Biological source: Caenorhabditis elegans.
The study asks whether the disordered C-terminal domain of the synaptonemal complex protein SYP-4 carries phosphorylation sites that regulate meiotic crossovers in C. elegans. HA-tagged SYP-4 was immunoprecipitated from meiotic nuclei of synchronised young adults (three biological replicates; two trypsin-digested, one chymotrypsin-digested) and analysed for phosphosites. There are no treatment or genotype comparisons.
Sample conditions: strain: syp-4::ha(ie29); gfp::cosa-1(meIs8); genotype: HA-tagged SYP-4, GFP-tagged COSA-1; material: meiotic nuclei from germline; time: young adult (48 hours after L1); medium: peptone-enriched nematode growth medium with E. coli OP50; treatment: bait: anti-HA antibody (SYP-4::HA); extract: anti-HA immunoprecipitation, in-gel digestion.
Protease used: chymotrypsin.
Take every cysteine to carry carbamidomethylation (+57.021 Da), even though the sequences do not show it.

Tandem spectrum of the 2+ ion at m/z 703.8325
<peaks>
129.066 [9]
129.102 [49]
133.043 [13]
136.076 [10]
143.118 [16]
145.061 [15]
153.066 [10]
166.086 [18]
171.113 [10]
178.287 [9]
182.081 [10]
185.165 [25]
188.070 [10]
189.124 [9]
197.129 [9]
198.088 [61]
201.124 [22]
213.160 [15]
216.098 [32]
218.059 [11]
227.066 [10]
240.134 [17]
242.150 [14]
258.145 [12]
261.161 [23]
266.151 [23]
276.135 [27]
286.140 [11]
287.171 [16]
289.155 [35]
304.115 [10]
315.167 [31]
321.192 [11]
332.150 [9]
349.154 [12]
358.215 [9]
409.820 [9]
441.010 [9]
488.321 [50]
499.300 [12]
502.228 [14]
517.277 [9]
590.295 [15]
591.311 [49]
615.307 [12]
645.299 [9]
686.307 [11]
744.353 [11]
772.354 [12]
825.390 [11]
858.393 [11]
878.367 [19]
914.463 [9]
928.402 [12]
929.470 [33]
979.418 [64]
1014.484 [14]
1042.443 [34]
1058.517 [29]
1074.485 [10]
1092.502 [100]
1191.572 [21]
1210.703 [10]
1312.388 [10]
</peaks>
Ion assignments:
mz,ion
189.12,y2
349.15,y3
878.37,y7
979.42,y8
1092.50,y9
1191.57,y10
145.06,b2
216.10,b3
315.17,b4
929.47,b9
1058.52,b10
171.11,y2-H2O
1074.49,y9-H2O
198.09,b3-H2O
287.17,a4
240.13,int. SAV-H2O
258.15,int. SAV
502.23,int. TRED
133.04,Imm-C(cam)
Sequences that fit:
1. GSAVITREDECGL 0.99
Mods: only the fixed ones
Chemical formula: C56H95N17O23S
Calculated monoisotopic mass: 1405.6507 Da
Error: -0.2 ppm
Explained intensity: 42%
Backbone bonds with an ion: 8 of 12
Organism: Caenorhabditis elegans
Measured neutral mass: 1405.650 Da
Stretches of unproven order: G1-S2, R7-D9, G12-L13